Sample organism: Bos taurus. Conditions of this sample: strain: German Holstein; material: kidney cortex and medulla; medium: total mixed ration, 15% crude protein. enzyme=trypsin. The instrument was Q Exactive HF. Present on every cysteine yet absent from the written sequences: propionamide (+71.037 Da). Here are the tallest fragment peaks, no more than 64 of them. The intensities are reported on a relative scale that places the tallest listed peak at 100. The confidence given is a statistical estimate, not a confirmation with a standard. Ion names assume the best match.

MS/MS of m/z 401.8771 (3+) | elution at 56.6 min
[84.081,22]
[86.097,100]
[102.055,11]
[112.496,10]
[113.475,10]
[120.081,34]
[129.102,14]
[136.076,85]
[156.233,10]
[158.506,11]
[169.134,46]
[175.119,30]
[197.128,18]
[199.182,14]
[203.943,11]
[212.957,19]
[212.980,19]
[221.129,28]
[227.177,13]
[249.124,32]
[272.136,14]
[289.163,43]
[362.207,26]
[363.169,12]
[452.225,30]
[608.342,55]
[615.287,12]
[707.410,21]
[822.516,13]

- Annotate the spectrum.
  imm. L/I 86.097 | imm. F 120.081 | imm. Y 136.076 | y1 175.119 | int LI-CO 199.182 | a2 221.129 | int LI 227.177 | b2 249.124 | y2-NH3 272.136 | y2 289.163 | b3 362.207 | y3 452.225 | y4 615.287

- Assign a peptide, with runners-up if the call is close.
  TFLINYYNR, 99%

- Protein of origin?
  Sorting nexin-5 (SNX5, Q3ZBM5), residues 214 to 222; the same sequence is also encoded elsewhere (other genes: 1).

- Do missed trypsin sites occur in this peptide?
  None were missed.